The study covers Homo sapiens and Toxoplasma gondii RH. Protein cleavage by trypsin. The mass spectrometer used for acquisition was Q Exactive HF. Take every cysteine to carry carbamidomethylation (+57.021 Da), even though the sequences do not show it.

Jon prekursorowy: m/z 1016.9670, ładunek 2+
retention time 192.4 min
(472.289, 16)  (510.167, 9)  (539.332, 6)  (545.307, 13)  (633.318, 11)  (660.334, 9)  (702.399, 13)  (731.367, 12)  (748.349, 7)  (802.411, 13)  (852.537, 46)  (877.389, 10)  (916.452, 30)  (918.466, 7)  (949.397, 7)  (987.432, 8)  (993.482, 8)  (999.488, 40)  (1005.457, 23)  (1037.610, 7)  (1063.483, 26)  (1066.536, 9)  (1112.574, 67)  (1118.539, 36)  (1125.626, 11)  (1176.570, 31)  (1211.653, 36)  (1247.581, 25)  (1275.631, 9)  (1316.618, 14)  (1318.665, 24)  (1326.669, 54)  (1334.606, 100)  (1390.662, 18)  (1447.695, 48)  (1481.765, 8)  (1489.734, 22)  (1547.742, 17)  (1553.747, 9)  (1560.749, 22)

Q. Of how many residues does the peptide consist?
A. It contains 18 residues.

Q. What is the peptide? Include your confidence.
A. TFCAYDVIM(ox)NAADVEAAR - secure

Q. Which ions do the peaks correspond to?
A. y5 545.307; y6 660.334; y7 731.367; y8 802.411; y9 916.452; y10-CH4SO 999.488; y10 1063.483; y11-CH4SO 1112.574; y11 1176.570; y12 1275.631; y13-CH4SO 1326.669; y13 1390.662; y14-CH4SO 1489.734; y14 1553.747
Apparently also in the isolation window: ELESQISELQEDLESER, charge 2, m/z 1017.48; its peaks: y5 633.318; y6 748.349; y7 877.389; y8 1005.457; y9 1118.539; y10 1247.581; y11 1334.606; y12 1447.695